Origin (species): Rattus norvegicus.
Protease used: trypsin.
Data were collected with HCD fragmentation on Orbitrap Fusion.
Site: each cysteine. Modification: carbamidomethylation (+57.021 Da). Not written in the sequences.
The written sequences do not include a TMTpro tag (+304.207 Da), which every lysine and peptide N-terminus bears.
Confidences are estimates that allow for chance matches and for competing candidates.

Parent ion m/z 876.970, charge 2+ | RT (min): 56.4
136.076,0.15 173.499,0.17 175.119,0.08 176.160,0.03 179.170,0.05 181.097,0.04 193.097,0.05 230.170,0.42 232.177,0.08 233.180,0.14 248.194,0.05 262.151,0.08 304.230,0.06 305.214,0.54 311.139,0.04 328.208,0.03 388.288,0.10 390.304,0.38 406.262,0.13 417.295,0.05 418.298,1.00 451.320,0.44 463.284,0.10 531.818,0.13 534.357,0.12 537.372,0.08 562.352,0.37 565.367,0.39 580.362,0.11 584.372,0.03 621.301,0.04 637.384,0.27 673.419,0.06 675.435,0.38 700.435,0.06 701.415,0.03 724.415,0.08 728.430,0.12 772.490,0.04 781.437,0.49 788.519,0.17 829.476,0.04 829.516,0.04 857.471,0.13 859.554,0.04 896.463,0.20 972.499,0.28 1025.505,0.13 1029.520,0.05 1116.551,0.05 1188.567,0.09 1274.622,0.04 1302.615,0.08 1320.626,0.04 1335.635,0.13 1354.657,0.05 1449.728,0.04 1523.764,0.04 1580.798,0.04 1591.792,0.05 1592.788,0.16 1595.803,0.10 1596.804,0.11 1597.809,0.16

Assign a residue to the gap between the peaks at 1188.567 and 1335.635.
The residue matching the gap of 147.068 is phenylalanine (F), residue mass 147.068.

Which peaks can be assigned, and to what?
y_1+ +K = 451.32 | y_2+ +E = 580.36 | y_3+ +G = 637.38 | y_4+ +S = 724.42 | y_5+ +G = 781.44 | y_6+ +D = 896.46 | y_7+ +E = 1025.51 | y_8+ +Y = 1188.57 | y_9+ +F = 1335.64 | b_1+ +L = 418.30 | b_2+ +F = 565.37 | b_3+ +Y = 728.43 | b_4+ +E = 857.47 | b_5+ +D = 972.50 | b_6+ +G = 1029.52 | b_7+ +S = 1116.55 | b_9+ +GE = 1302.62 | y_2-H2O+ = 562.35 | a_1+ = 390.30 | a_2+ = 537.37 | a_3+ = 700.44 | a_4+ = 829.48 | a_9+ = 1274.62 | int FY = 311.14 | Imm-Y = 136.08 | whole tag = 305.21

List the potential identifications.
- LFYEDGSGEK - high

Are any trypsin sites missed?
Zero missed sites.